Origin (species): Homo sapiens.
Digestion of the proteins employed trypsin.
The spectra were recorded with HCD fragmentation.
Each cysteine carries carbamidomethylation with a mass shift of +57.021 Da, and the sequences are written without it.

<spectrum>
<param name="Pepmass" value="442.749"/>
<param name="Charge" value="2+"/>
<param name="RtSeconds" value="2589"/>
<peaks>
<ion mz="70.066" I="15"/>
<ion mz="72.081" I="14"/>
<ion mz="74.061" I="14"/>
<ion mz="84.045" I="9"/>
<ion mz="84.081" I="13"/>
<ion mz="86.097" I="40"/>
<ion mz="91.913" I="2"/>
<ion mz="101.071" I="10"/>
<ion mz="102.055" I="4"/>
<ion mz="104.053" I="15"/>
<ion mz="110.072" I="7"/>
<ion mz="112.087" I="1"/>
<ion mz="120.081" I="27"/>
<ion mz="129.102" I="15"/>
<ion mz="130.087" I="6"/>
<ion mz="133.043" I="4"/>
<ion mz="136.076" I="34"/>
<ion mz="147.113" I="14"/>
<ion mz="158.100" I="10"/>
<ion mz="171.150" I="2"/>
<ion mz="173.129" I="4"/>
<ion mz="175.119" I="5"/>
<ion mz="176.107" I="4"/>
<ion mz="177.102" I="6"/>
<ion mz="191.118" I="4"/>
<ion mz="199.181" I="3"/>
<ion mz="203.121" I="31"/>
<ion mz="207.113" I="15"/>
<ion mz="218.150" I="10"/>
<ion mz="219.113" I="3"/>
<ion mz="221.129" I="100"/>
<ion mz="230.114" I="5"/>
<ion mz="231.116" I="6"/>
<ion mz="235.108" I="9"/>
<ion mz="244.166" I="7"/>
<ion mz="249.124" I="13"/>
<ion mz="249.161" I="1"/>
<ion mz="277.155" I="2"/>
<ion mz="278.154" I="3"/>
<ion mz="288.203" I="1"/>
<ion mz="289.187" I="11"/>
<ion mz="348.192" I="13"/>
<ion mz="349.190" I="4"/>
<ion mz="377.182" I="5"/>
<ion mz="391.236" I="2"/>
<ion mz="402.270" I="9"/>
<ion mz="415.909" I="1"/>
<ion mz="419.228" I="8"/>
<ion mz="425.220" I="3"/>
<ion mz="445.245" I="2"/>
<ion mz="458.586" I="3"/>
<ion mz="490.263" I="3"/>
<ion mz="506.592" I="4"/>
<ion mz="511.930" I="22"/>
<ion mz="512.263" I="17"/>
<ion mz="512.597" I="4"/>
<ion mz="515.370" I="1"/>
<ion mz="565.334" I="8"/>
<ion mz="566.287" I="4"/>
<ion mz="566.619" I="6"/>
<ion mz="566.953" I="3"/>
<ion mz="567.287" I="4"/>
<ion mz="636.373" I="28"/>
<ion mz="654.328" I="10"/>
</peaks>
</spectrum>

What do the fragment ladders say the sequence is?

Precursor neutral mass is 883.483 Da (m/z 442.749, charge state 2+).

y ladder, read from the C-terminal end, beginning with water plus a proton (19.018):
y1 147.113: +128.095 = K
y2 218.150: +71.037 = A
y3 289.187: +71.037 = A
y4 402.270: +113.083 = L/I
y5 565.334: +163.064 = Y
y6 636.373: +71.039 = A
Intact peptide (MH+) less the final y ion: 248.12 = maybe F + T; order not shown

So far the sequence reads {248.12}AYLAAK, with masses in place of the unread parts. L = Leu or Ile.

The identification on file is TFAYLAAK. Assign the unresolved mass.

Gap 248.12 -> TF (248.116)
Peptide mass: 883.480 Da (calculated).

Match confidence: 0.99
Peak identities: 74.061 is a1, 84.081 is imm. K-NH3, 86.097 is imm. L/I, 120.081 is imm. F, 129.102 is y1-H2O, 130.087 is y1-NH3, 136.076 is imm. Y, 147.113 is y1, 191.118 is FA-CO internal, 207.113 is AY-CO internal, 218.150 is y2, 219.113 is FA internal, 221.129 is a2, 231.116 is b2-H2O, 235.108 is AY internal, 249.124 is b2, 249.161 is YL-CO internal, 277.155 is YL internal, 289.187 is y3, 348.192 is AYL internal, 402.270 is y4, 419.228 is AYLA internal, 565.334 is y5, 636.373 is y6